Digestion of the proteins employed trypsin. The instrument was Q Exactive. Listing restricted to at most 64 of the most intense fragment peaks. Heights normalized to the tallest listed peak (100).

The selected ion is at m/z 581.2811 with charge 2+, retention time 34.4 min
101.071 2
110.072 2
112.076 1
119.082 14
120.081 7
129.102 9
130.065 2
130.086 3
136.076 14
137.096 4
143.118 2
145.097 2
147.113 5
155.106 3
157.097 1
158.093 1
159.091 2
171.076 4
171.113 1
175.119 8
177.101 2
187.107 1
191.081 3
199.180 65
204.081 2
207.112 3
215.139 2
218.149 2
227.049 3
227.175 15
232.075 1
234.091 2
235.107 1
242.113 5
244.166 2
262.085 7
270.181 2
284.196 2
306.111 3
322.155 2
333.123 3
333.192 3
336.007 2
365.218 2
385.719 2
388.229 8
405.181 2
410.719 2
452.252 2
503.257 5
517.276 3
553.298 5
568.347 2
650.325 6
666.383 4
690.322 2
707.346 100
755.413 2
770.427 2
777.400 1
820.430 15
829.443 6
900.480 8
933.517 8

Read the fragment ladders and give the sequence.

The uncharged mass of the precursor at m/z 581.2811 (2+) is 1160.548 Da.

y ladder, starting at 19.018 for water plus a proton, read from the C-terminus:
y1 147.113: +128.095 = K
y2 218.149: +71.036 = A
y3 365.218: +147.069 = F
y4 452.252: +87.034 = S
y5 553.298: +101.046 = T
y6 666.383: +113.085 = L/I
y7 829.443: +163.060 = Y
y8 900.480: +71.037 = A
Step from the last y ion to MH+: 261.07 = a mass that would fit C(+57.02) + T, or M(+15.99) + N

b ladder, starting at 1.007 for a proton, read from the N-terminus:
b2 262.085: +261.078 = a mass that would fit C(+57.02) + T, or M(+15.99) + N
b3 333.123: +71.038 = A

These steps get as far as <261.078>AYLTSFAK, leaving the gaps open. L stands for leucine or isoleucine, which have the same mass.

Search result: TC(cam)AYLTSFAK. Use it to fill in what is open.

TC(cam) weighs 261.078, for the gap of 261.078.
The whole peptide comes to 1160.554 Da, against 1160.548 measured.

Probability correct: 0.90
Fragment assignments: imm. F at 120.081, y1-H2O at 129.102, y1-NH3 at 130.086, imm. Y at 136.076, y1 at 147.113, y2 at 218.149, a2 at 234.091, b2 at 262.085, b3 at 333.123, y3 at 365.218, y4 at 452.252, y5 at 553.298, y6 at 666.383, y7 at 829.443, y8 at 900.480